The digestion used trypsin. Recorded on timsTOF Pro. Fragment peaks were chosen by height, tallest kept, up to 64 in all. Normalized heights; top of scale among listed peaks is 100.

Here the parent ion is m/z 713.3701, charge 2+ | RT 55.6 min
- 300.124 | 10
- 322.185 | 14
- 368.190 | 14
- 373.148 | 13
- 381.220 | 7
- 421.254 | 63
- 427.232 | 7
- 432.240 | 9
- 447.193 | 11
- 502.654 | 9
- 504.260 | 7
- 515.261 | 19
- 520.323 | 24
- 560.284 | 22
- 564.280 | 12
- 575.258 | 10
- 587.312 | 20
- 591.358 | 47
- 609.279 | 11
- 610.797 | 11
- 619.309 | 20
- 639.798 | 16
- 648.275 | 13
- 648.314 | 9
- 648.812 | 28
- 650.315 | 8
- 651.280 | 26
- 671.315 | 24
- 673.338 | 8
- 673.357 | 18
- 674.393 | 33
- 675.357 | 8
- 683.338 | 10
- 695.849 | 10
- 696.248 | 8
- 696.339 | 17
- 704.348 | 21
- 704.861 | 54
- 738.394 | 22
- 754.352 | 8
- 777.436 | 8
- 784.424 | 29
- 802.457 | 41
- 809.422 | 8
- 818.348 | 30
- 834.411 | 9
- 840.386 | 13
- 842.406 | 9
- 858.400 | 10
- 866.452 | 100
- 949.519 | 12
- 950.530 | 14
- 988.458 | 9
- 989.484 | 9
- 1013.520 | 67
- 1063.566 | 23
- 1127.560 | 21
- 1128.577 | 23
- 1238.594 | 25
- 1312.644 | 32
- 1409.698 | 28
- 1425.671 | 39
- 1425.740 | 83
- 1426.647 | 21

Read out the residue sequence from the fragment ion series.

The precursor's neutral mass is 1424.726 Da, given m/z 713.3701 and charge 2+.

y series, C-terminal end first, starting from the mass of water plus a proton (19.018):
y2 322.185: +303.167 = tentatively F + R, order unknown
y3 421.254: +99.069 = V
y4 520.323: +99.069 = V
y5 591.358: +71.035 = A
y6 738.394: +147.036 = M(+15.99)
y7 866.452: +128.058 = Q
y8 1013.520: +147.068 = F
y9 1127.560: +114.040 = N
y11 1312.644: +185.084 = tentatively A + N, or G + Q, order unknown
From the last y ion up to MH+: 113.09 = L/I

Sequence with mass gaps: L[185.084 Da]NFQM(ox)AVV[303.167 Da]. Mass does not tell L from I, so L stands for either.

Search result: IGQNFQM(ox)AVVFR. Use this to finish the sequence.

- GQ: calculated 185.080, observed 185.084
- FR: calculated 303.170, observed 303.167
Peptide mass: 1424.723 Da (calculated).

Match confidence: firm
Peak assignments: {"y2": 322.185, "y3": 421.254, "y4": 520.323, "b5": 560.284, "y9++": 564.280, "y5": 591.358, "y11-NH3++": 648.314, "b6-NH3": 671.315, "y6-CH4SO": 674.393, "p-NH3++": 704.861, "y6": 738.394, "y7-CH4SO": 802.457, "b7-NH3": 818.348, "y7": 866.452, "y8-CH4SO": 949.519, "y8-CH4SO isotope": 950.530, "b9-NH3": 988.458, "y8": 1013.520, "y9-CH4SO": 1063.566, "y9": 1127.560, "y10-NH3": 1238.594, "y11": 1312.644}